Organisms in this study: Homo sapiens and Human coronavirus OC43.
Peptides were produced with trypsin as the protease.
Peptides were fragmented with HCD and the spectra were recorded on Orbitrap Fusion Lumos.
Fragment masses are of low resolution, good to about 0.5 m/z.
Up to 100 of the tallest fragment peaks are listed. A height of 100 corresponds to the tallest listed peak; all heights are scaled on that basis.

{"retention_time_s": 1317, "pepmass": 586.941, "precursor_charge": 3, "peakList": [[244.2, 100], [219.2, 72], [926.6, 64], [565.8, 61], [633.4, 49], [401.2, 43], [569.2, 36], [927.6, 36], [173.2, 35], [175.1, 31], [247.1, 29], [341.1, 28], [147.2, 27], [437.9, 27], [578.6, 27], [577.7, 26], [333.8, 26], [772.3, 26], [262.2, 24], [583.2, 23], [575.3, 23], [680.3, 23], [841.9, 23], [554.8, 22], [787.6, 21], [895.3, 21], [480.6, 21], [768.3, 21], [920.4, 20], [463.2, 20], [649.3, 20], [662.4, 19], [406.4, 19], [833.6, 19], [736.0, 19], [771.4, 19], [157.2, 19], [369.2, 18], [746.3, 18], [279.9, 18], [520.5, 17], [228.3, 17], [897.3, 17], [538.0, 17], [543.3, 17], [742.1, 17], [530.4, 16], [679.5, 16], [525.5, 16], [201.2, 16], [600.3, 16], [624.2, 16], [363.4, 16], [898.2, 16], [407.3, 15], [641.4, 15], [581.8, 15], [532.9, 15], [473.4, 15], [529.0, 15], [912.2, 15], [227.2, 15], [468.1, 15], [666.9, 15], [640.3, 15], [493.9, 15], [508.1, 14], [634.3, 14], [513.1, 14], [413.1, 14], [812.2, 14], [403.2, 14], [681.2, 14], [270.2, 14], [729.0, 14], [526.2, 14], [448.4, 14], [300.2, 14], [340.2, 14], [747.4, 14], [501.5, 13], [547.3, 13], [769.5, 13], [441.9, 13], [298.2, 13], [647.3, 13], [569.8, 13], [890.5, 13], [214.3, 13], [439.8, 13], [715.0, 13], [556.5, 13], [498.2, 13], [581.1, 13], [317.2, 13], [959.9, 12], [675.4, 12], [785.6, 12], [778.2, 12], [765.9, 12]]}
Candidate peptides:
1. HC[+57.0215]STTPAGNSLPEYPK (high)
Formula: C75H115N21O26S | Calculated mass: 1757.8043 Da | Explained intensity: 18% | Cleavages seen: 6 of 15 | Protein: SLIT and NTRK-like protein 5 (SLITRK5, O94991) | Taxon: Homo sapiens | Order not fixed by the main ion series: H1-C2, S3-G8, S10-L11, P12-Y14
Annotated peaks:
  147.2 y1
  244.2 y2
  298.2 b2
  569.2 b5-H2O
  633.4 y5
  634.3 y5 isotope
  812.2 b8
  833.6 y7
  926.6 b9
  927.6 b9 isotope